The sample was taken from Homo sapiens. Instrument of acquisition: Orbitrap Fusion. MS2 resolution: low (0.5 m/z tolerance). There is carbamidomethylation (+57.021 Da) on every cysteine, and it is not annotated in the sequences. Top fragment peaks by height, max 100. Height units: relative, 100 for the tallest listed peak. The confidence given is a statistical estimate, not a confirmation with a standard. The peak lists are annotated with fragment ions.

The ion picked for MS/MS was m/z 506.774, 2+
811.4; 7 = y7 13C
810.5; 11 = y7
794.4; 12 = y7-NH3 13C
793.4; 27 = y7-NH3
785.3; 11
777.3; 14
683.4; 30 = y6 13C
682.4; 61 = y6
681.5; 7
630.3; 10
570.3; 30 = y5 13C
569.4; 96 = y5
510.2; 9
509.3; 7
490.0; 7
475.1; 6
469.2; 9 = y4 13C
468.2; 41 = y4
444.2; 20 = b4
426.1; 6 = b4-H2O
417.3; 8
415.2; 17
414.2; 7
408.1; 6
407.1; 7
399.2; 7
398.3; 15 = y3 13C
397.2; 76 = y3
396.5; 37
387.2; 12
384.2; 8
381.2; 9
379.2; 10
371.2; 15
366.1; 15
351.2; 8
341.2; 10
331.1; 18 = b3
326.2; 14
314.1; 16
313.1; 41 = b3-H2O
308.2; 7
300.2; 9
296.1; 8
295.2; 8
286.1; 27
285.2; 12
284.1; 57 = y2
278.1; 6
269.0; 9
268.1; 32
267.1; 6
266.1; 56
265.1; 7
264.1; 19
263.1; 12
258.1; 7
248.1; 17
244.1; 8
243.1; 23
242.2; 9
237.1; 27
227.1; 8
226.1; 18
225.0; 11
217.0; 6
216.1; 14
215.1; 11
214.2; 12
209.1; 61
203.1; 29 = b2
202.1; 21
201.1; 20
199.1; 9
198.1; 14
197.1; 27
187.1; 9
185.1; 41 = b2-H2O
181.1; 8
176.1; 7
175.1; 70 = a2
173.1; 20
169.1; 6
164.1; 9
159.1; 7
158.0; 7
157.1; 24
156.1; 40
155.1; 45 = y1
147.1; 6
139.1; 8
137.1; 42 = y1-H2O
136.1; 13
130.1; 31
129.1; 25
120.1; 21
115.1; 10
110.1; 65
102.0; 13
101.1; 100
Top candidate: DSQITAIEK[Label:13C(6)15N(2)]
Probability correct: 99%
Also possible: -
Molecular formula: C36[13C]6H73N9[15N]2O17
Matched intensity: 39%
From protein: RNA polymerase II-associated factor 1 homolog (PAF1, Q8N7H5)
Observed mass: 1011.533 Da